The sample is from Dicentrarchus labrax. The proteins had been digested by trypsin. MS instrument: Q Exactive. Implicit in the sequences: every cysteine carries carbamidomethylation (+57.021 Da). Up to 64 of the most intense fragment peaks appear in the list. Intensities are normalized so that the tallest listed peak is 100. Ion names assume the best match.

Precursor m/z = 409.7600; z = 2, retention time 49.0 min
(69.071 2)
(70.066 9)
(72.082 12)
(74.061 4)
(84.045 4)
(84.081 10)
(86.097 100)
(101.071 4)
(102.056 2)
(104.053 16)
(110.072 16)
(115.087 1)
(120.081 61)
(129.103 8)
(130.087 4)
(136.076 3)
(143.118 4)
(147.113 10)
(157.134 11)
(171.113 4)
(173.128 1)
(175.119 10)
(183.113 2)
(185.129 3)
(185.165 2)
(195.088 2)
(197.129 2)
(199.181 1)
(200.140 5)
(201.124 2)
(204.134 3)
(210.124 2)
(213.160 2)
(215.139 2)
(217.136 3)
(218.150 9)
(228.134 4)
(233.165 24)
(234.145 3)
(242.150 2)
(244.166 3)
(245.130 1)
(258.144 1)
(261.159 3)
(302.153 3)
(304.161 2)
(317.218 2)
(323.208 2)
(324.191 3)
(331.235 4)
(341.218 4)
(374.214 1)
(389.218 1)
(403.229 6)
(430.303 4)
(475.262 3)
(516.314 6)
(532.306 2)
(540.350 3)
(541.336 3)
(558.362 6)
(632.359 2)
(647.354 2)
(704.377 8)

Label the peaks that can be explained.
147.113 -> y1 +K; 218.150 -> y2 +A; 331.235 -> y3 +I; 430.303 -> y4 +V; 558.362 -> y5 +Q; 261.159 -> b2 +FI; 389.218 -> b3 +Q; 129.103 -> y1-H2O; 130.087 -> y1-NH3; 200.140 -> y2-H2O; 201.124 -> y2-NH3; 541.336 -> y5-NH3; 233.165 -> a2; 157.134 -> internal IA-CO; 185.129 -> internal IA; 185.165 -> internal VI-CO; 213.160 -> internal VI; 228.134 -> internal QV; 242.150 -> internal IQ; 341.218 -> internal IQV; 72.082 -> immonium V; 84.045 -> immonium Q-NH3; 84.081 -> immonium K-NH3; 86.097 -> immonium L/I; 101.071 -> immonium Q; 120.081 -> immonium F

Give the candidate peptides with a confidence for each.
  FIQVIAK | 0.99